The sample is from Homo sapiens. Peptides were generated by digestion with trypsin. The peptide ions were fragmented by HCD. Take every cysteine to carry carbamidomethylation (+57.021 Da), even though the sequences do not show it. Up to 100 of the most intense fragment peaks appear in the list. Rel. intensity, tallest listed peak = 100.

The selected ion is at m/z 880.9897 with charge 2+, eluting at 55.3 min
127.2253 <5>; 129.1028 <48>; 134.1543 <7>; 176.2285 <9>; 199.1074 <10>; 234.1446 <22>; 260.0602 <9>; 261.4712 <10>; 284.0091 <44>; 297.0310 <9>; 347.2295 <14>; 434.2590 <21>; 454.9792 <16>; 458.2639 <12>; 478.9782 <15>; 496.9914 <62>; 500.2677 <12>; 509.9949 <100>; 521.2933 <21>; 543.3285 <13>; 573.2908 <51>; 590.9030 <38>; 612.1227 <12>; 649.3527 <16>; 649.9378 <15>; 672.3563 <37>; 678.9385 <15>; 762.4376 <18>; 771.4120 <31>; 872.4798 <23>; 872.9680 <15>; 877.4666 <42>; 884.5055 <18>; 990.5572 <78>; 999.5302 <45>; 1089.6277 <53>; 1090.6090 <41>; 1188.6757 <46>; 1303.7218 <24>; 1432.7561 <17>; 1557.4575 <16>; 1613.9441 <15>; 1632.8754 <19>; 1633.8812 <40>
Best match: KSLEDVVIDIQSSLSK
Est. probability: 99%
Other candidates: n/a
Modified residues: none
Precursor mass error: +4.6 ppm
Intensity explained: 57%
Bond coverage: 13 of 15
Source protein: MANSC domain-containing protein 1 (MANSC1, Q9H8J5)
Location: 32-47
Taxon: Homo sapiens
Measured neutral mass: 1759.965 Da
Marked peaks: 129.1028 -> y1-H2O | 199.1074 -> b2-NH3 | 234.1446 -> y2 | 347.2295 -> y3 | 434.2590 -> y4 | 458.2639 -> b4 | 500.2677 -> b9²⁺ | 521.2933 -> y5 | 573.2908 -> b5 | 649.3527 -> y6 | 672.3563 -> b6 | 762.4376 -> y7 | 771.4120 -> b7 | 872.4798 -> parent-NH3²⁺ | 877.4666 -> y8 | 884.5055 -> b8 | 990.5572 -> y9 | 999.5302 -> b9 | 1089.6277 -> y10 | 1188.6757 -> y11 | 1303.7218 -> y12 | 1432.7561 -> y13 | 1632.8754 -> y15